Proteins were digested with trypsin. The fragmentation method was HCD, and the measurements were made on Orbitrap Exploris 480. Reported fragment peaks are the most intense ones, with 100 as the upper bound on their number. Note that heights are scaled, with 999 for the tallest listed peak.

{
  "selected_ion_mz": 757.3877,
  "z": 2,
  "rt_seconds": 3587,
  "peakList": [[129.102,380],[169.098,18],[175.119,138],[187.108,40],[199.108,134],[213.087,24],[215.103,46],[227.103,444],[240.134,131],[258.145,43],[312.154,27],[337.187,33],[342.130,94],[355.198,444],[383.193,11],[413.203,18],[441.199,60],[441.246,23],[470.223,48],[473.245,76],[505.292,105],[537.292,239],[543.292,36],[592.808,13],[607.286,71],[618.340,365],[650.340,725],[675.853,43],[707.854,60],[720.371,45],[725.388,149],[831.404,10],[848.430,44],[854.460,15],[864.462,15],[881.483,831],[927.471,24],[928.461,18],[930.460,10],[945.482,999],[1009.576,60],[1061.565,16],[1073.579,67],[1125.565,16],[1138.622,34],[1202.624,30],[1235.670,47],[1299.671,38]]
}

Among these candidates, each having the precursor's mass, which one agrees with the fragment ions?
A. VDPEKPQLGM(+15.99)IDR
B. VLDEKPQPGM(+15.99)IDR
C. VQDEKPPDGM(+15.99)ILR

A, sequence VDPEKPQLGM(+15.99)IDR.

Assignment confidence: 0.99
Assignments: 945.482: y8+, 881.483: y8-CH4SO+, 650.340: y11++, 227.103: PE internal, 355.198: PEK internal, 618.340: y11-CH4SO++, 537.292: y9++, 725.388: parent-CH4SO++, 175.119: y1+, 199.108: PE-CO internal, 240.134: EK-H2O internal, 505.292: y9-CH4SO++, 342.130: DPE internal, 473.245: y8++, 607.286: y5+, 1073.579: y9+, 1009.576: y9-CH4SO+, 441.199: b4+, 707.854: y12++, 470.223: DPEK internal, 1235.670: y11-CH4SO+, 215.103: b2+, 720.371: y6+, 848.430: y7+, 258.145: EK internal, 675.853: y12-CH4SO++, 187.108: a2+, 1299.671: y11+, 543.292: y5-CH4SO+, 1138.622: y10-CH4SO+, 337.187: PEK-H2O internal, 1202.624: y10+, 312.154: b3+, 213.087: DP internal, 927.471: y8-H2O+, 441.246: y8-CH4SO++, 413.203: a4+, 928.461: y8-NH3+, 592.808: y10-H2O++, 831.404: y7-NH3+